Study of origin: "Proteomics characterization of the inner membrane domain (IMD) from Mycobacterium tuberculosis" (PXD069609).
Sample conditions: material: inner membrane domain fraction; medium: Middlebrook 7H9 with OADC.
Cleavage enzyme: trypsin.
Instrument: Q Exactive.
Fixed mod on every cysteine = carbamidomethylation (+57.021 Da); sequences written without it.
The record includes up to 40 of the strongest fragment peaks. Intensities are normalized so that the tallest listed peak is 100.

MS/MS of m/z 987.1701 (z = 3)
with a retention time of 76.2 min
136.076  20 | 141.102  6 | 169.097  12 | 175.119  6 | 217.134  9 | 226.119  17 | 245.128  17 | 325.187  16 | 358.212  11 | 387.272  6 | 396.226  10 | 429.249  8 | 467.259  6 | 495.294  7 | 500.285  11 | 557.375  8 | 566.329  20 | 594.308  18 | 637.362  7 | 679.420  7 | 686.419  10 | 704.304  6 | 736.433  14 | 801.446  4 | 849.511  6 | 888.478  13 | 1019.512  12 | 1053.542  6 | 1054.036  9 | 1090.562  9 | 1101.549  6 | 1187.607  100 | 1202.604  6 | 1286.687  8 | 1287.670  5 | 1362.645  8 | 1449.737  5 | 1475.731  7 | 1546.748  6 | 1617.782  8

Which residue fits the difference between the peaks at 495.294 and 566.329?
Gap 71.035: alanine (A), residue mass 71.037.

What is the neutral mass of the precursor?
Multiplying (m/z − 1.00728) by 3 gives a neutral mass of 2958.488 Da.

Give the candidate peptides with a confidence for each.
#1 GIPQVAAVLGSCTAGGAYVPAMSDEAVIVR, 99%

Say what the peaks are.
136.076 (Imm-Y) | 141.102 (int. PA-CO) | 169.097 (int. PA) | 175.119 (y1) | 226.119 (int. PQ) | 325.187 (int. PQV) | 387.272 (y3) | 396.226 (b4) | 467.259 (int. PQVAA) | 495.294 (b5) | 557.375 (y5) | 566.329 (b6) | 594.308 (y11++) | 637.362 (b7) | 686.419 (y6) | 736.433 (b8) | 801.446 (y7) | 849.511 (b9) | 888.478 (y8) | 1019.512 (y9) | 1090.562 (y10) | 1187.607 (y11) | 1286.687 (y12) | 1287.670 (y12 M+1) | 1449.737 (y13) | 1617.782 (y16-NH3)

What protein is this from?
Biotin-dependent 3-methylcrotonyl-coenzyme A carboxylase beta1 subunit (accD1, I6YDK7), residues 171 to 200.